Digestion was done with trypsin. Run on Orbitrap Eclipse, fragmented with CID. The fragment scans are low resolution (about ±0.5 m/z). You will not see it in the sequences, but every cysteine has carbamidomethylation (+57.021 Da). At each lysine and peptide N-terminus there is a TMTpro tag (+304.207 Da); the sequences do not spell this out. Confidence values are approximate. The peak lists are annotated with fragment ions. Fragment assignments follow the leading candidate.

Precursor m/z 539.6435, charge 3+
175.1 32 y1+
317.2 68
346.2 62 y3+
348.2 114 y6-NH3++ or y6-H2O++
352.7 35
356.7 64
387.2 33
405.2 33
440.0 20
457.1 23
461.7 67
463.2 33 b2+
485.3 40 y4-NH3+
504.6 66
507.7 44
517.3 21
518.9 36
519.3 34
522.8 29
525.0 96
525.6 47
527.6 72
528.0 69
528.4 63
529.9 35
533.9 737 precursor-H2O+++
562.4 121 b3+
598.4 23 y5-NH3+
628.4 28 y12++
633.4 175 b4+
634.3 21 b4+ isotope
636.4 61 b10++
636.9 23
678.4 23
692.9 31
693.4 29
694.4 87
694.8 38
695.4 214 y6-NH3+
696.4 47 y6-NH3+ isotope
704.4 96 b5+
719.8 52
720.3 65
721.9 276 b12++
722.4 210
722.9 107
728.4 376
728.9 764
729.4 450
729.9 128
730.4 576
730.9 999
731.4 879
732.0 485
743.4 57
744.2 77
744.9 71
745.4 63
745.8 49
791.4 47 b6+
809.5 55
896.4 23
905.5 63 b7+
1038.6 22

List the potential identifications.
{"GTVAASNPIRGNR": "confident"}

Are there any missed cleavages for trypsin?
Cleavage did not occur after R10; the total is 1.

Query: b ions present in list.
b2, b3, b4, b5, b6, b7, b10 and b12.

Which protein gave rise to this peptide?
Flagellar hook-length control protein FliK (KY5_7610, A0A291QM47), residues 100 to 112.